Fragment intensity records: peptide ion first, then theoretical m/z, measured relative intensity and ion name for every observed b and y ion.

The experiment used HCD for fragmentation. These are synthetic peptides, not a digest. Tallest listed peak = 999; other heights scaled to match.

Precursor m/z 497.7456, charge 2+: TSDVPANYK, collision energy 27
147.113 | 40 <y1>; 189.087 | 220 <b2>; 296.658 | 30 <y5 2+>; 304.114 | 420 <b3>; 310.176 | 20 <y2>; 403.182 | 90 <b4>
424.219 | 30 <y3>; 495.256 | 30 <y4>; 592.309 | 999 <y5>; 691.377 | 150 <y6>; 806.404 | 380 <y7>; 893.436 | 100 <y8>

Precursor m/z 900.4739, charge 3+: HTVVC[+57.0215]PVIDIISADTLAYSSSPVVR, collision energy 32
175.119 | 250 <y1>; 397.205 | 210 <b7 2+>; 453.747 | 120 <b8 2+>; 470.309 | 270 <y4>; 511.260 | 280 <b9 2+>; 557.341 | 300 <y5>
567.802 | 460 <b10 2+>; 597.281 | 310 <b5>; 624.344 | 120 <b11 2+>; 644.373 | 430 <y6>; 667.860 | 110 <b12 2+>; 731.405 | 569 <y7>
793.403 | 250 <b7>; 811.416 | 240 <b15 2+>; 894.468 | 999 <y8>; 906.487 | 270 <b8>; 965.505 | 909 <y9>; 1021.514 | 579 <b9>
1078.589 | 280 <y10>; 1134.598 | 380 <b10>; 1179.637 | 90 <y11>; 1247.682 | 290 <b11>; 1294.664 | 100 <y12>; 1452.733 | 90 <y14>

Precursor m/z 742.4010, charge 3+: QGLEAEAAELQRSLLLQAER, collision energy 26
175.119 | 20 <y1>; 186.087 | 80 <b2>; 299.171 | 130 <b3>; 375.199 | 20 <y3>; 428.214 | 40 <b4>; 503.257 | 30 <y4>
543.325 | 40 <y9 2+>; 607.354 | 50 <y10 2+>; 616.341 | 60 <y5>; 628.294 | 20 <b6>; 663.896 | 140 <y11 2+>; 728.418 | 200 <y12 2+>
729.425 | 100 <y6>; 763.936 | 410 <y13 2+>; 799.455 | 719 <y14 2+>; 863.976 | 789 <y15 2+>; 899.495 | 999 <y16 2+>; 929.541 | 20 <y8>
964.016 | 679 <y17 2+>; 1020.558 | 200 <y18 2+>; 1049.069 | 210 <y19 2+>

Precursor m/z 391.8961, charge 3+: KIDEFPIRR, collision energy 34
175.119 | 360 <y1>; 242.186 | 10 <b2>; 271.182 | 250 <y4 2+>; 331.220 | 20 <y2>; 344.716 | 569 <y5 2+>; 357.213 | 10 <b3>
409.238 | 779 <y6 2+>; 444.304 | 20 <y3>; 466.751 | 879 <y7 2+>; 523.293 | 999 <y8 2+>; 541.357 | 170 <y4>; 688.425 | 20 <y5>
817.468 | 10 <y6>; 932.495 | 20 <y7>

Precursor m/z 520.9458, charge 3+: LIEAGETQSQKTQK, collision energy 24
227.175 | 150 <b2>; 356.218 | 20 <b3>; 474.759 | 20 <y8 2+>; 567.791 | 100 <y10 2+>; 603.310 | 180 <y11 2+>; 667.831 | 999 <y12 2+>
719.405 | 10 <y6>; 724.373 | 110 <y13 2+>

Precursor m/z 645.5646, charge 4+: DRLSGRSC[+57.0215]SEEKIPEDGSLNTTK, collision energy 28
147.113 | 90 <y1>; 248.160 | 60 <y2>; 349.208 | 20 <y3>; 463.251 | 30 <y4>; 469.221 | 20 <b12 3+>; 506.916 | 270 <b13 3+>
531.259 | 999 <y10 2+>; 539.267 | 60 <b14 3+>; 574.759 | 90 <b10 2+>; 582.281 | 150 <b15 3+>; 587.801 | 70 <y11 2+>; 620.623 | 130 <b16 3+>
639.281 | 270 <b11 2+>; 663.367 | 20 <y6>; 668.641 | 30 <b18 3+>; 703.328 | 889 <b12 2+>; 706.336 | 50 <b19 3+>; 720.389 | 130 <y7>
744.350 | 80 <b20 3+>; 759.870 | 629 <b13 2+>; 778.033 | 40 <b21 3+>; 835.416 | 200 <y8>; 964.458 | 100 <y9>; 1061.511 | 300 <y10>

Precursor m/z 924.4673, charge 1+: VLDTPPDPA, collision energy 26
187.108 | 20 <y2>; 213.160 | 10 <b2>; 328.187 | 10 <b3>; 399.187 | 20 <y4>; 429.234 | 40 <b4>; 496.240 | 999 <y5>
526.287 | 30 <b5>; 597.288 | 70 <y6>; 738.367 | 70 <b7>

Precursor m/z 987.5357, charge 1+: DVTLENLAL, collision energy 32
203.139 | 50 <y2>; 215.103 | 290 <b2>; 316.150 | 999 <b3>; 316.223 | 40 <y3>; 429.234 | 310 <b4>; 558.277 | 470 <b5>
672.320 | 250 <b6>; 785.404 | 769 <b7>; 856.441 | 70 <b8>

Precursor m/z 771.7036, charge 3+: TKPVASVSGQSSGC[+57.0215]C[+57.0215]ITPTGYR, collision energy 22
175.119 | 50 <y1>; 230.150 | 240 <b2>; 297.156 | 160 <y5 2+>; 338.182 | 30 <y2>; 347.680 | 110 <y6 2+>; 395.204 | 80 <y3>
426.271 | 40 <b4>; 478.264 | 40 <b10 2+>; 484.237 | 100 <y8 2+>; 496.251 | 30 <y4>; 497.308 | 50 <b5>; 521.780 | 40 <b11 2+>
564.252 | 110 <y9 2+>; 584.340 | 30 <b6>; 592.763 | 90 <y10 2+>; 593.304 | 999 <y5>; 636.279 | 90 <y11 2+>; 673.822 | 90 <b14 2+>
679.795 | 100 <y12 2+>; 683.409 | 130 <b7>; 694.352 | 949 <y6>; 743.824 | 30 <y13 2+>; 753.837 | 200 <b15 2+>; 770.441 | 50 <b8>
807.436 | 280 <y7>; 810.379 | 230 <b16 2+>; 815.851 | 130 <y15 2+>; 827.462 | 20 <b9>; 860.903 | 410 <b17 2+>; 865.385 | 30 <y16 2+>
908.901 | 30 <y17 2+>; 944.420 | 50 <y18 2+>; 955.521 | 100 <b10>; 959.953 | 20 <b19 2+>; 967.467 | 270 <y8>; 988.464 | 20 <b20 2+>
1042.480 | 290 <y20 2+>; 1069.996 | 20 <b21 2+>; 1127.497 | 70 <y9>; 1129.585 | 80 <b12>; 1184.519 | 100 <y10>; 1271.551 | 70 <y11>
1346.637 | 40 <b14>; 1358.583 | 50 <y12>; 1720.799 | 30 <b17>

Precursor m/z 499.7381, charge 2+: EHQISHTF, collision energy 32
166.086 | 284 <y1>; 267.109 | 999 <b2>; 267.134 | 518 <y2>; 366.675 | 234 <b6 2+>; 395.167 | 407 <b3>; 404.193 | 210 <y3>
417.199 | 358 <b7 2+>; 435.217 | 345 <y7 2+>; 491.225 | 691 <y4>; 508.251 | 111 <b4>; 595.283 | 148 <b5>; 604.309 | 259 <y5>
732.367 | 481 <y6>

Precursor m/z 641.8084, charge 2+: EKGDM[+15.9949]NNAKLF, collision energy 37
166.086 | 980 <y1>; 258.145 | 148 <b2>; 279.170 | 999 <y2>; 315.166 | 148 <b3>; 407.265 | 462 <y3>; 430.193 | 259 <b4>
478.302 | 130 <y4>; 513.240 | 185 <y9 2+>; 559.269 | 92 <b10 2+>; 691.272 | 148 <b6>; 805.315 | 389 <b7>; 853.424 | 111 <y7>
876.352 | 500 <b8>; 1004.447 | 240 <b9>; 1025.472 | 278 <y9>